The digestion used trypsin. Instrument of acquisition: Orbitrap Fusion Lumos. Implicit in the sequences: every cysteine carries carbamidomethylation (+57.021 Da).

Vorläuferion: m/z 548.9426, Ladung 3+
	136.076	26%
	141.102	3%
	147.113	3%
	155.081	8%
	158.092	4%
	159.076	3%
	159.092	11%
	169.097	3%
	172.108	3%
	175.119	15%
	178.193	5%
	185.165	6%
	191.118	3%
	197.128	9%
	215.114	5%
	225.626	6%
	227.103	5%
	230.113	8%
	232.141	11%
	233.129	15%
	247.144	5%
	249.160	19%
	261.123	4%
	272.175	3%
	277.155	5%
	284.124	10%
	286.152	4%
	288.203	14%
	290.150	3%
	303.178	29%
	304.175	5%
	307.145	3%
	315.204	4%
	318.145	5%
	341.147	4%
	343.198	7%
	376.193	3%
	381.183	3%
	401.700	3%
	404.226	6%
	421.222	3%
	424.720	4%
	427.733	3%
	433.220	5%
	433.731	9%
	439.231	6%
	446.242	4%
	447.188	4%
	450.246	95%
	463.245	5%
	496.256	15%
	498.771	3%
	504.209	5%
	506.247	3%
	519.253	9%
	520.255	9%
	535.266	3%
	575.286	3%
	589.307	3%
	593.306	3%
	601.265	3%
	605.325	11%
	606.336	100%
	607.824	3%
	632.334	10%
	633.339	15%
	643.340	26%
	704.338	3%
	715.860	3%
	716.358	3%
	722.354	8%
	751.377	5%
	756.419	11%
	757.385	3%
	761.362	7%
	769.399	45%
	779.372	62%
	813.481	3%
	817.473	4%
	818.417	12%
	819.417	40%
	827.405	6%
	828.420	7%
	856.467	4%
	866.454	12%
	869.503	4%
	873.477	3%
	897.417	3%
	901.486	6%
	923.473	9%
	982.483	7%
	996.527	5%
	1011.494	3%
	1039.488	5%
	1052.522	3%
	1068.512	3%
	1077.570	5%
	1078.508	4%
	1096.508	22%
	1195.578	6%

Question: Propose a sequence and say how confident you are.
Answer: KFYGPEGPYGVFAGR
Match confidence: 99%

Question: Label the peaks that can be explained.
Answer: [(175.12, "y1"), (232.14, "y2"), (303.18, "y3"), (450.25, "y4"), (225.63, "y4^2"), (606.34, "y6"), (769.40, "y7"), (866.45, "y8"), (433.73, "y8^2"), (923.47, "y9"), (1052.52, "y10"), (575.29, "y11^2"), (506.25, "y14^3"), (439.23, "b3"), (496.26, "b4"), (593.31, "b5"), (722.35, "b6"), (779.37, "b7"), (1039.49, "b9"), (1096.51, "b10"), (1195.58, "b11"), (158.09, "y1-NH3"), (215.11, "y2-NH3"), (286.15, "y3-NH3"), (433.22, "y4-NH3"), (589.31, "y6-NH3"), (421.22, "b3-H2O"), (704.34, "b6-H2O"), (761.36, "b7-H2O"), (381.18, "b7-H2O^2"), (1078.51, "b10-H2O"), (751.38, "a7"), (1011.49, "a9"), (1068.51, "a10"), (155.08, "int GP"), (227.10, "int PE"), (233.13, "int PY-CO"), (247.14, "int VF"), (261.12, "int PY"), (284.12, "int GPE"), (318.15, "int YGP"), (341.15, "int GPEG"), (447.19, "int YGPE"), (601.27, "int PEGPYG"), (136.08, "immonium Y")]